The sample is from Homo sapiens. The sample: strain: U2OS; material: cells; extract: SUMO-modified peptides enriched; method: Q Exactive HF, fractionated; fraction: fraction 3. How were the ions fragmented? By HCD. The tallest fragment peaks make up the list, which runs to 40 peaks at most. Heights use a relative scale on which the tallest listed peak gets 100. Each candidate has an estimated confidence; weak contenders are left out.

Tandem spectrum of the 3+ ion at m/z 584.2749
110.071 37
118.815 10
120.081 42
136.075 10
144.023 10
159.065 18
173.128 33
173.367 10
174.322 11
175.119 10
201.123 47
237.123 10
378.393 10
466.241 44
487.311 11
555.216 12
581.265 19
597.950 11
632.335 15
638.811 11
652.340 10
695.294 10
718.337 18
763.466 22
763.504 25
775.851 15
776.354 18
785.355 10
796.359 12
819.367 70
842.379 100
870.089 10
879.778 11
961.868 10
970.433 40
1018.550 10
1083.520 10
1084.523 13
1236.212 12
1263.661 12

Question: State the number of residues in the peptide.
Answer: Number of residues: 16.

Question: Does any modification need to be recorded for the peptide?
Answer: Yes. Mods: deamidation on N3.

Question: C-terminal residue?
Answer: Residue: arginine (R).

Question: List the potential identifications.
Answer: ISN[Deamidated]SHQLQGGFDGYAR
Conf.: 0.95
Other candidates: none found

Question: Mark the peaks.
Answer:
110.071	H immonium
120.081	F immonium
136.075	Y immonium
173.128	a2
175.119	y1
201.123	b2
466.241	y4
581.265	y5
718.337	y13++
775.851	y14++
776.354	y14++ isotope
785.355	y7
819.367	y15++
842.379	y8
970.433	y9
1083.520	y10
1084.523	y10 isotope

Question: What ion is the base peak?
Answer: Peak m/z 842.379 -> y8: the last 8 residues (GGFDGYAR), charge 1+.

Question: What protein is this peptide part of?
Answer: Transcription factor Maf (MAF, O75444), residues 118 to 133.

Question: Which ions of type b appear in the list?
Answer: b2.

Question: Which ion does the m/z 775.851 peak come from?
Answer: The identity of the m/z 775.851 peak is y14++: the last 14 residues (NSHQLQGGFDGYAR), charge 2+.